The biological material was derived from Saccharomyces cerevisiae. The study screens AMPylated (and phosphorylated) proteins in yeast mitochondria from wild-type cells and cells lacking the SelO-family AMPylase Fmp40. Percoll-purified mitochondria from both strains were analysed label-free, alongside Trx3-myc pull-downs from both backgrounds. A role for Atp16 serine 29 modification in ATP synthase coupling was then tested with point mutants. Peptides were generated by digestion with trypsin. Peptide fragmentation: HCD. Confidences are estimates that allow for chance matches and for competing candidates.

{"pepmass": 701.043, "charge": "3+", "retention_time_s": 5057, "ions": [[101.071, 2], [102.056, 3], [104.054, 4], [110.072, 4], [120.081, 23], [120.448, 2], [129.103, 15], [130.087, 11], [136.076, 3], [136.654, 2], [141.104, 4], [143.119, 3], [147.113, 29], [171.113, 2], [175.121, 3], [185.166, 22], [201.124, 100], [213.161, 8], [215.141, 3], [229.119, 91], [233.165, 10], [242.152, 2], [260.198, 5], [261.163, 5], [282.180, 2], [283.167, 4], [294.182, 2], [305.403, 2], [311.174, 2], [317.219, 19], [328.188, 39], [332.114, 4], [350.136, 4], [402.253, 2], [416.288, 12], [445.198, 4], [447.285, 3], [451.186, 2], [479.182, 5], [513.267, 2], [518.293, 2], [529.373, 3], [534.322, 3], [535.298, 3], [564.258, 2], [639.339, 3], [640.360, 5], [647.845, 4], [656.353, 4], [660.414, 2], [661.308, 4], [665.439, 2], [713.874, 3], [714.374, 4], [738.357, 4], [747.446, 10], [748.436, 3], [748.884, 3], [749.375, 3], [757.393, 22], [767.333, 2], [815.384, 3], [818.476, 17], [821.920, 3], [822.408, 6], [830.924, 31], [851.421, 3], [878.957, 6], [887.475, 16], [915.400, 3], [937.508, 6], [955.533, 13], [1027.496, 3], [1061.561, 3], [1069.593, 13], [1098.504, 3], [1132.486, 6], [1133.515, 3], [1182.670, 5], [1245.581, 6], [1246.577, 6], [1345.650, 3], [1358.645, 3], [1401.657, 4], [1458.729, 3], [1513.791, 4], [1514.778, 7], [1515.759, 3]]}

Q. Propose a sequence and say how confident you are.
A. DLVIFSDELNHASMIVGIK
Estimated probability: 0.99
Runners-up: none in contention

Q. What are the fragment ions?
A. {"102.056": "immonium E", "104.054": "immonium M", "110.072": "immonium H", "120.081": "immonium F", "129.103": "y1-H2O", "130.087": "y1-NH3", "143.119": "internal GI-CO", "147.113": "y1", "171.113": "internal GI", "185.166": "internal LV-CO", "201.124": "a2", "213.161": "internal LV", "229.119": "b2", "233.165": "internal IF-CO", "260.198": "y2", "261.163": "internal IF", "317.219": "y3", "328.188": "b3", "350.136": "internal FSD", "416.288": "y4", "445.198": "internal SDEL", "479.182": "internal FSDE", "529.373": "y5", "535.298": "y10 2+", "647.845": "y12-NH3 2+", "660.414": "y6", "713.874": "y13 2+", "714.374": "y13 2+ iso1", "747.446": "y7", "748.884": "y14-NH3 2+", "757.393": "y14 2+", "818.476": "y8", "821.920": "y15-H2O 2+", "822.408": "y15-NH3 2+", "830.924": "y15 2+", "878.957": "y16-NH3 2+", "887.475": "y16 2+", "1069.593": "y10", "1182.670": "y11"}

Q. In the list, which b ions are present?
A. b2 and b3.

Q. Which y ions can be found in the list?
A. y1, y2, y3, y4, y5, y6, y7, y8, y10, y11, y13, y14, y15 and y16.

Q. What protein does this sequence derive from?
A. 5-aminolevulinate synthase, mitochondrial (HEM1, P09950), residues 199 to 217.